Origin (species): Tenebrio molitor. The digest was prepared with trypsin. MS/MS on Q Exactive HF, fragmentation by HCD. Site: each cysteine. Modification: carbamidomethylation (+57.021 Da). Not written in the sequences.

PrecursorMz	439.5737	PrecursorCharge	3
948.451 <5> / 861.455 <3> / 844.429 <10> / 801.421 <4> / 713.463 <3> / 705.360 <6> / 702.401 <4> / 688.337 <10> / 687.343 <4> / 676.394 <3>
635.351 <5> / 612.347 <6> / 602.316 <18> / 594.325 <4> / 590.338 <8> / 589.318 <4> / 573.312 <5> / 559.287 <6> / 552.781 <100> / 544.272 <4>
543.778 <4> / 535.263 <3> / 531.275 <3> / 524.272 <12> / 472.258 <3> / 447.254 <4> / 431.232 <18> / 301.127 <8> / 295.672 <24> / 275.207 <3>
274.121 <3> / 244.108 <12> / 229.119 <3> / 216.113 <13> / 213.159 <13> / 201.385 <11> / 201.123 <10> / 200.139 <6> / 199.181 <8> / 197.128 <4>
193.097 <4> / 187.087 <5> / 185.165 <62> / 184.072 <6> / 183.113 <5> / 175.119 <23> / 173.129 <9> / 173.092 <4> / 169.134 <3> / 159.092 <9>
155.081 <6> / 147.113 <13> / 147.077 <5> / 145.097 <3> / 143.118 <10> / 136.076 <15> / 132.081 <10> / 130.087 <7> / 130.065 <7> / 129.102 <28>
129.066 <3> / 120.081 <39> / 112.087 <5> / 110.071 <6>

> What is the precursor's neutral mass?
Neutral mass: 1315.699 Da; formula: (m/z − 1.00728) × 3.

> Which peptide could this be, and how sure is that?
#1 LVGWGVDTTGRR | 0.99

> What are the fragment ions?
y10^2+: 552.781
a2: 185.165
y5^2+: 295.672
y1: 175.119
y11^2+: 602.316
y8^2+: 431.232
internal-GW-CO: 216.113
b2: 213.159
internal-GW: 244.108
y9^2+: 524.272
y8-NH3: 844.429
y6-NH3: 688.337
Imm-W: 159.092
internal-GWG: 301.127
y5: 590.338
b6: 612.347
y6: 705.360
Imm-R-NH3: 112.087
y5-NH3: 573.312
y10-H2O^2+: 543.778
y10-NH3^2+: 544.272
y4-NH3: 472.258
y8: 861.455

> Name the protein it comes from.
Exuperantia SAM-like domain-containing protein (GEV33_010112, A0A8J6L705), residues 33 to 44.